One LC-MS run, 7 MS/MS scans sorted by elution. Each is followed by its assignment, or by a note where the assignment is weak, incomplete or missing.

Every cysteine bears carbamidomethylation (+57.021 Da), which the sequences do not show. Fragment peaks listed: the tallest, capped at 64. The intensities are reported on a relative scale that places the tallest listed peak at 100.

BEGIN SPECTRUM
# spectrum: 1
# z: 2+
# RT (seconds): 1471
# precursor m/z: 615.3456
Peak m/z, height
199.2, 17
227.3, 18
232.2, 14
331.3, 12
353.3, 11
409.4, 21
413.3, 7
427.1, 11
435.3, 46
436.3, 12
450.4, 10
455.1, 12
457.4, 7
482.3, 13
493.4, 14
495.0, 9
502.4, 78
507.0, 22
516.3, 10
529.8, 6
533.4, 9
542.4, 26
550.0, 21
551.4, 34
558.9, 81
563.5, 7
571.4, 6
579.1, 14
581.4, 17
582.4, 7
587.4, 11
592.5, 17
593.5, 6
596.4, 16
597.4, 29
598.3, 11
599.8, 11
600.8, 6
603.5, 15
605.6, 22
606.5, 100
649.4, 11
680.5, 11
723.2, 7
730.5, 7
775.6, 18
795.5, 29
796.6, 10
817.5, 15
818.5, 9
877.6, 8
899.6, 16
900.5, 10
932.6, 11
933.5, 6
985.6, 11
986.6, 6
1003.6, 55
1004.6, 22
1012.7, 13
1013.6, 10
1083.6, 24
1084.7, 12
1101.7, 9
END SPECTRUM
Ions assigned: a2 at 199.2 | b2 at 227.3 | y3 at 331.3 | y7²⁺ at 409.4 | b4 at 413.3 | b8²⁺ at 450.4 | y4 at 482.3 | y9²⁺ at 502.4 | y10²⁺ at 558.9 | y5-H2O at 563.5 | y5 at 581.4 | y5 M+1 at 582.4 | precursor-H2O²⁺ at 606.5 | b6 at 649.4 | y6 at 680.5 | b7-H2O at 730.5 | y7 at 817.5 | y7 M+1 at 818.5 | b8 at 899.6 | b8 M+1 at 900.5 | y8 at 932.6 | y8 M+1 at 933.5 | y9-H2O at 985.6 | y9 at 1003.6 | y9 M+1 at 1004.6 | b9 at 1012.7 | b9 M+1 at 1013.6 | b10 at 1083.6 | b10 M+1 at 1084.7
Possible peptides:
1. ILADHVVELAK, carrying a sodium ion in place of a proton (+21.982 Da) at an undetermined site, 0.90
Protein match: 50S ribosomal protein L17, putative (Tb08.11J15.1100, Q57YI7)
Neutral mass: 1228.677 Da

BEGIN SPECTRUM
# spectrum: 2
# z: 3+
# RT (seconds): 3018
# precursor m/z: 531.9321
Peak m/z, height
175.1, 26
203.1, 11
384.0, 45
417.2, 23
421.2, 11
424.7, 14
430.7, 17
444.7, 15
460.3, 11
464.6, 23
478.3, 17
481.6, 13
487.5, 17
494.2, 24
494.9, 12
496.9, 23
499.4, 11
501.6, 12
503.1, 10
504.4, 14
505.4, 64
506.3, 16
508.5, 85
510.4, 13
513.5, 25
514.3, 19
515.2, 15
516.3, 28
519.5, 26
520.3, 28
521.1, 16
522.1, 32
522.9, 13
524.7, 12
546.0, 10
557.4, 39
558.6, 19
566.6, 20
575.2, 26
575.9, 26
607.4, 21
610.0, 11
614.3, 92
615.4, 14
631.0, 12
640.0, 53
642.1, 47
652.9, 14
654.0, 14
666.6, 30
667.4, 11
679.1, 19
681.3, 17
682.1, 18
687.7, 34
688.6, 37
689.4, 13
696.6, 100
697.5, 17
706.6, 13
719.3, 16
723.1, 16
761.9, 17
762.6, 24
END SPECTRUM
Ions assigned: y1 or a2 at 175.1 | b2 at 203.1 | y4 at 460.3 | b10²⁺ at 519.5 | y5 at 557.4 | y5 M+1 at 558.6 | y12²⁺ at 640.0 | b13²⁺ at 666.6 | y6 at 688.6 | y13²⁺ at 696.6 | y14²⁺ at 761.9
Possible peptides:
1. AMLEAGVVPMPVVSR, carrying a calcium ion in place of two protons (+37.947 Da) at an undetermined site, 0.90
Protein match: Uncharacterized protein (Tb08.28A12.190, Q57WL3)
Neutral mass: 1592.774 Da

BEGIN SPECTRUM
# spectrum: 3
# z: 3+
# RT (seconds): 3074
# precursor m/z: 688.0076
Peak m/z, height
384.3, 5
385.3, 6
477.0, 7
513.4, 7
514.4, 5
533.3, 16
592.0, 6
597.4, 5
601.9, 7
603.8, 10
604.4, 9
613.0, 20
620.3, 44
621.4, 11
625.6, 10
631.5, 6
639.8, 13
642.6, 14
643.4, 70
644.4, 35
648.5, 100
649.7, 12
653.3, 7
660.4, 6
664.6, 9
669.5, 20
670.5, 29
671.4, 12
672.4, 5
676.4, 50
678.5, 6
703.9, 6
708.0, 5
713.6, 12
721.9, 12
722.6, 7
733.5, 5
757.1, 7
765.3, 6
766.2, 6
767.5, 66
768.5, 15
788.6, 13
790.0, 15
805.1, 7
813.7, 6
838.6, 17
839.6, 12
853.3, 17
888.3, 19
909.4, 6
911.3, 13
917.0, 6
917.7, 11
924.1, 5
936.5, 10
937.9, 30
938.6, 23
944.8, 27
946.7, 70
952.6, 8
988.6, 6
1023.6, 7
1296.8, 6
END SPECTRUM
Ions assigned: y6²⁺ at 384.3 | y8²⁺ at 477.0 | y4 at 533.3 | b6 at 597.4 | b12-H2O²⁺ at 603.8 | b12²⁺ at 613.0 | y5 at 620.3 | y5 M+1 at 621.4 | y17³⁺ at 631.5 | b13²⁺ at 648.5 | y18³⁺ or y12²⁺ at 664.6 | b14²⁺ at 721.9 | y13²⁺ at 733.5 | b15²⁺ at 765.3 | y6 at 767.5 | y6 M+1 at 768.5 | y14²⁺ at 790.0 | y7 at 838.6 | b17²⁺ at 888.3 | y16²⁺ at 911.3 | b9 at 936.5 | b18²⁺ at 944.8 | y17²⁺ at 946.7 | y8 at 952.6 | b10 at 1023.6
Possible peptides:
1. AVAEILHN(+0.98)SSSNAFSNMLR, 0.90
2. AVAEILHNSSSN(+0.98)AFSNMLR, 0.05
Calculated mass: 2060.9949 Da
Matched intensity: 50%
Bonds covered: 13 of 18
Protein match: Uncharacterized protein (Tb11.47.0024, Q387C7)
Neutral mass: 2061.001 Da

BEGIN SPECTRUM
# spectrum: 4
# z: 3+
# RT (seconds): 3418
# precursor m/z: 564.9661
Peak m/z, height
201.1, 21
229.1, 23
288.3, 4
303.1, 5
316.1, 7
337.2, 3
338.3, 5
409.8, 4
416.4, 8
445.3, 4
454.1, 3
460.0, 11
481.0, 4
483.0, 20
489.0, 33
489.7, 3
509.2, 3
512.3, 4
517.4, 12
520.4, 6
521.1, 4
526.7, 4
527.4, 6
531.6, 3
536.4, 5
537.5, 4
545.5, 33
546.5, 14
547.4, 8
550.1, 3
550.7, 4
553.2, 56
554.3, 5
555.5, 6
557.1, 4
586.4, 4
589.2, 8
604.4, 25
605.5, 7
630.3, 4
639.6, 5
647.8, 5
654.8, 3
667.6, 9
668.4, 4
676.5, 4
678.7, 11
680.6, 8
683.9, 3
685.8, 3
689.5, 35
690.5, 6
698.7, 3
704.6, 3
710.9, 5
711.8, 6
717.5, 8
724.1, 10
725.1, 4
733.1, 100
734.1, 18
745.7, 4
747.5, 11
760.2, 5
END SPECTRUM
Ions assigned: none made
Possible peptides: none found
Neutral mass: 1691.876 Da

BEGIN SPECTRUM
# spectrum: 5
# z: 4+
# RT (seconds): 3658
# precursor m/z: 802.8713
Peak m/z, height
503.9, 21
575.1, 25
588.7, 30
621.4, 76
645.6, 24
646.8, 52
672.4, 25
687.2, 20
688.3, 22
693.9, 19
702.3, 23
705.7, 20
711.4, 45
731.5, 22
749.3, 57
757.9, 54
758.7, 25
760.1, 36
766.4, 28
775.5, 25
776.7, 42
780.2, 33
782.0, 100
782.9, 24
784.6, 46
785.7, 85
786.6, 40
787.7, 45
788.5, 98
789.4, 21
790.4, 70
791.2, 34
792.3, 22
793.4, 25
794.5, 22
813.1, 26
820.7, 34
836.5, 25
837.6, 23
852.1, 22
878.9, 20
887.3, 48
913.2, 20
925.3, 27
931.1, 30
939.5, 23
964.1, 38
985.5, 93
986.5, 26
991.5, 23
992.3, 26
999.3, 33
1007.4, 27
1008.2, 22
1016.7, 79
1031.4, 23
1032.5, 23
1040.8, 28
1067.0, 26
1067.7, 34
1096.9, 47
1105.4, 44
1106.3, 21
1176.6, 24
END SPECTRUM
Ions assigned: b9²⁺ at 588.7 | b11²⁺ at 693.9 | y7 at 749.3 | y8 at 836.5 | b15²⁺ at 887.3 | b25³⁺ at 964.1 | y9 at 999.3 | y19²⁺ at 1016.7 | b18²⁺ at 1040.8 | y20²⁺ at 1067.0 | b19²⁺ at 1105.4 | b9 at 1176.6
Possible peptides:
1. ERYGFCYVTPIEAVSHAVEYSDTDVGDK at M+1, 0.99
Calculated mass: 3206.4503 Da
Matched intensity: 20%
Bonds covered: 9 of 27
Protein match: Adenylate kinase, putative (Tb10.70.5130, Q38BZ1)
Neutral mass: 3207.456 Da (M+1 peak)

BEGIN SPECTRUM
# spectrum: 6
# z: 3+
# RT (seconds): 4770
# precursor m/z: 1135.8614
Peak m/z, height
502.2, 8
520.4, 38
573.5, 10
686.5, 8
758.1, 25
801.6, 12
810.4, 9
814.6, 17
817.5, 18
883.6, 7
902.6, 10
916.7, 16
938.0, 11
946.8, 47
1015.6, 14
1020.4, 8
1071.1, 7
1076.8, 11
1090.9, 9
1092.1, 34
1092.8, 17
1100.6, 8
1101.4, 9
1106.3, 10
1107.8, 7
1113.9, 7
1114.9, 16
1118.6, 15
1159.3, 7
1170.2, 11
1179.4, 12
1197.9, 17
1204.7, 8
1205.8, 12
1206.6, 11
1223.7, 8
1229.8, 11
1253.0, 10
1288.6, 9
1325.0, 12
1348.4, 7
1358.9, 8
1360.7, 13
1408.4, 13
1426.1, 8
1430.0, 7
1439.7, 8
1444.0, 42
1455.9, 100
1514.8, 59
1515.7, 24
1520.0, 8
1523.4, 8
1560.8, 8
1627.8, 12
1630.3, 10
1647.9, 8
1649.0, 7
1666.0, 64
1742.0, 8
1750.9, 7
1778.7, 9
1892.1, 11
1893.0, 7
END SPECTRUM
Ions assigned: y4-H2O at 502.2 | y4 at 520.4 | y5-H2O at 573.5 | y12²⁺ or b8 at 758.1 | y13²⁺ at 814.6 | y7 at 883.6 | b10 at 902.6 | b20²⁺ at 946.8 | y19²⁺ at 1092.1 | b12-H2O at 1118.6 | y21-H2O²⁺ at 1170.2 | y21²⁺ at 1179.4 | b24²⁺ at 1197.9 | b13 at 1223.7 | y22²⁺ or b25-H2O²⁺ at 1253.0 | y10 at 1288.6 | y24²⁺ at 1325.0 | b27²⁺ at 1408.4 | b28²⁺ at 1444.0 | y12 at 1514.8 | y12 M+1 at 1515.7 | y13 at 1627.8 | b31²⁺ at 1630.3 | y14 at 1742.0 | a19 at 1750.9 | b19 at 1778.7 | b20 at 1892.1 | b20 M+1 at 1893.0
Possible peptides:
1. ANN(+0.98)GDLTAGSFSSPASSVNLPEEFEEYAPLYK, 0.40
2. ANNGDLTAGSFSSPASSVN(+0.98)LPEEFEEYAPLYK, 0.10
3. AN(+0.98)NGDLTAGSFSSPASSVNLPEEFEEYAPLYK, 0.10
Neutral mass: 3404.562 Da

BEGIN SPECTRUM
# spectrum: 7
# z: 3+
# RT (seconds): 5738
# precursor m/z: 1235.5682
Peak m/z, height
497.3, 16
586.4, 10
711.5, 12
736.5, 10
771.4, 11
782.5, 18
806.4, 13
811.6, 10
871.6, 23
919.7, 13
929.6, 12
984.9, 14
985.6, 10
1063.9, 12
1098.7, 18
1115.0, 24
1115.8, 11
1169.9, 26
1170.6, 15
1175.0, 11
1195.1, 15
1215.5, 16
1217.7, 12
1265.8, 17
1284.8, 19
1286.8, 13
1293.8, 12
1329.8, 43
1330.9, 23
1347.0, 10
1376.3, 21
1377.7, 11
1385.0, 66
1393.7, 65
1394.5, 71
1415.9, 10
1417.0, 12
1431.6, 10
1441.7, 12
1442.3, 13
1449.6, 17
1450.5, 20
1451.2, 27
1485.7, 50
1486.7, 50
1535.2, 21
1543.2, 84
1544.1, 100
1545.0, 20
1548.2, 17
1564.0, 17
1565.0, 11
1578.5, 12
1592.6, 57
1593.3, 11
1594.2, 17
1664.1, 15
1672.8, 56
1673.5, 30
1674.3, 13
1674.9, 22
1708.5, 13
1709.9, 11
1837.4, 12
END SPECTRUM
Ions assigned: y4 at 497.3 | y6 at 711.5 | y13²⁺ at 782.5 | b8 at 806.4 | y7 or b16²⁺ at 871.6 | y24³⁺ at 929.6 | y18²⁺ at 1063.9 | y19²⁺ at 1115.0 | y10 at 1170.6 | y23²⁺ at 1329.8 | y24²⁺ at 1393.7 | y25²⁺ at 1450.5 | y26²⁺ at 1485.7 | y27²⁺ at 1543.2 | b28²⁺ at 1548.2 | b15 at 1578.5 | y28²⁺ at 1592.6 | y29²⁺ at 1672.8 | b30²⁺ at 1673.5 | y30²⁺ at 1708.5
Possible peptides:
1. MSAACVDAIQEATETYITSVFMDAN(+0.98)LCTLHANR, 0.70
Neutral mass: 3703.683 Da

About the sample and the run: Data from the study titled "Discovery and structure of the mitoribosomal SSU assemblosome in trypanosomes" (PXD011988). The sample was obtained from Trypanosoma brucei brucei TREU927. Experimental condition: strain: TREU927; material: affinity-purified mitoribosomal small subunit assembly intermediate. The enzyme used for digestion was trypsin. These spectra were measured on LTQ Orbitrap Elite. Fragment m/z values are accurate only to about 0.5.